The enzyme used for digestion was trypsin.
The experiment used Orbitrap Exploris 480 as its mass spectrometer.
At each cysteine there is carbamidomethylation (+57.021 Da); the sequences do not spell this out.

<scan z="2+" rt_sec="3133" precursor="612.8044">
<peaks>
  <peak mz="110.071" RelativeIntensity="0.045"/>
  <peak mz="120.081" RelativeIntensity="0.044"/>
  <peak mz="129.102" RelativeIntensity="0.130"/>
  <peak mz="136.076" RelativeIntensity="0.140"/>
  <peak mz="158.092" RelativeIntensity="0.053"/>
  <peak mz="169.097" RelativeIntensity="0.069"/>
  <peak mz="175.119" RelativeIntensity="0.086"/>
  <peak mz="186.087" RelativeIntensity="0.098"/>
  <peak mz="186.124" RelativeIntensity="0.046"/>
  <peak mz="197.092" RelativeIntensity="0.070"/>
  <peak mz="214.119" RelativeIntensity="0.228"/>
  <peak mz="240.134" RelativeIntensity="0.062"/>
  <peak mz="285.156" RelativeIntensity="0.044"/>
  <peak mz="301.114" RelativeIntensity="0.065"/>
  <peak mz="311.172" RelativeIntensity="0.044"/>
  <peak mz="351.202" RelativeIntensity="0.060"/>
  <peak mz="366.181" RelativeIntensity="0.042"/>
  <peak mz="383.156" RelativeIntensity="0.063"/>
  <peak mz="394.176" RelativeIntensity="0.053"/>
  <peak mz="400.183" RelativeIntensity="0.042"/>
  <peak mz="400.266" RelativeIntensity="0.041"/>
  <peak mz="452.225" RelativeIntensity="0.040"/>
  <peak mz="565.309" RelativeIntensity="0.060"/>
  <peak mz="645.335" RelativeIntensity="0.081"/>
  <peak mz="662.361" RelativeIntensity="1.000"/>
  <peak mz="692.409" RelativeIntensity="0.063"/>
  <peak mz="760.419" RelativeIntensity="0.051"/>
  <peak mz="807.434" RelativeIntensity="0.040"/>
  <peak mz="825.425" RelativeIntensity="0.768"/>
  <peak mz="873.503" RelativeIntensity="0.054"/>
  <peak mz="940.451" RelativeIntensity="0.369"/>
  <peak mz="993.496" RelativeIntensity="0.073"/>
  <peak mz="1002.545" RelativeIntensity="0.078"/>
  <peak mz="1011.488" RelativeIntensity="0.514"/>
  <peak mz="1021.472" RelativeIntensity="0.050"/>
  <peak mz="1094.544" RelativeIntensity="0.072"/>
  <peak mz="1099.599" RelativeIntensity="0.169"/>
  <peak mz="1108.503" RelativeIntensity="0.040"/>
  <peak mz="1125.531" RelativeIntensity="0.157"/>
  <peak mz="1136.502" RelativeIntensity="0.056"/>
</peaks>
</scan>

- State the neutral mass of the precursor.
  Computed: 1223.594 Da. Method: (m/z − 1.00728) × 2.

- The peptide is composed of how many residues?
  It has 10 residues.

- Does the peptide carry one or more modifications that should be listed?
  No, none.

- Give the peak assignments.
  136.076 = immonium Y | 158.092 = y1-NH3 | 175.119 = y1 | 186.087 = internal-NA | 186.124 = a2 | 197.092 = b2-NH3 | 214.119 = b2 | 285.156 = b3 | 301.114 = internal-NAD | 383.156 = b4-NH3 | 400.183 = b4 | 452.225 = y3 | 565.309 = y4 | 645.335 = y5-NH3 | 662.361 = y5 | 825.425 = y6 | 940.451 = y7 | 1011.488 = y8 | 1108.503 = y9-NH3 | 1125.531 = y9

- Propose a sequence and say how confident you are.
  VNADYPLNYR
P(correct): 99%

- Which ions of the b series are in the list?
  b2, b3 and b4.

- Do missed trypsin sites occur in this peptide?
  No site was missed.